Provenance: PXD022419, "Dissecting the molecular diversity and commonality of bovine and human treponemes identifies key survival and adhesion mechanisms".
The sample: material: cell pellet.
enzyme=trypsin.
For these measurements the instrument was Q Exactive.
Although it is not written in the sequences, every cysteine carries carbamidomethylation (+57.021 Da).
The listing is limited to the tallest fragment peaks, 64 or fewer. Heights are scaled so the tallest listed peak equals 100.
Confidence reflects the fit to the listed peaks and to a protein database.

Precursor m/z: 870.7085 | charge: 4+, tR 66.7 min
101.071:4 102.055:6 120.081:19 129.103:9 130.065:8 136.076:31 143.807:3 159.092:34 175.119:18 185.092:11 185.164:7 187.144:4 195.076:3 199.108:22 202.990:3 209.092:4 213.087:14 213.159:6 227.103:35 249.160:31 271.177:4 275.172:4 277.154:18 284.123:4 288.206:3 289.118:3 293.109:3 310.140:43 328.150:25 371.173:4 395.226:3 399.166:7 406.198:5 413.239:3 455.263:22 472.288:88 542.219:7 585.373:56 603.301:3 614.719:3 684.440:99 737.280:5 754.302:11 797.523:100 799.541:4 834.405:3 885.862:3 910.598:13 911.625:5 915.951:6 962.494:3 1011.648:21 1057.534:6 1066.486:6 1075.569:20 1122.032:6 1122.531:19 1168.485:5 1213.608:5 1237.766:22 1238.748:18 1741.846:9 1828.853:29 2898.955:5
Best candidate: LYEANKDKIPESNNPDWVEPETILVIPSIR
Match probability: 99%
Next best: nothing close
PTMs: none
Calculated monoisotopic mass: 3478.7984 Da
Mass error: +1.9 ppm
Share of listed intensity explained: 82%
Backbone bonds with an ion: 16 of 29
Source protein: Membrane protein TmpB (FUT82_12895, A0AAE6IVN6)
Observed mass: 3478.805 Da
Stretches of unproven order: L1-Y2, A4-D7, P10-D16, W17-V18, P20-E21, P27-S28
Peak labels: immonium E = 102.055; immonium Y = 136.076; immonium W = 159.092; y1 = 175.119; int PS = 185.092; int LV-28 = 185.164; int PE-28 = 199.108; int PE-18 = 209.092; int PD = 213.087; int LV = 213.159; int PE = 227.103; a2 = 249.160; y2-17 = 271.177; b2 = 277.154; y2 = 288.206; int PET-18 = 310.140; int PET = 328.150; int PDW = 399.166; b3 = 406.198; y4-17 = 455.263; y4 = 472.288; int PESNN = 542.219; y5 = 585.373; y6 = 684.440; y7 = 797.523; b7 = 834.405; y8 = 910.598; b8 = 962.494; y9 = 1011.648; b18^2+ = 1057.534; b9 = 1075.569; b19^2+ = 1122.032; y11 = 1237.766; b16 = 1828.853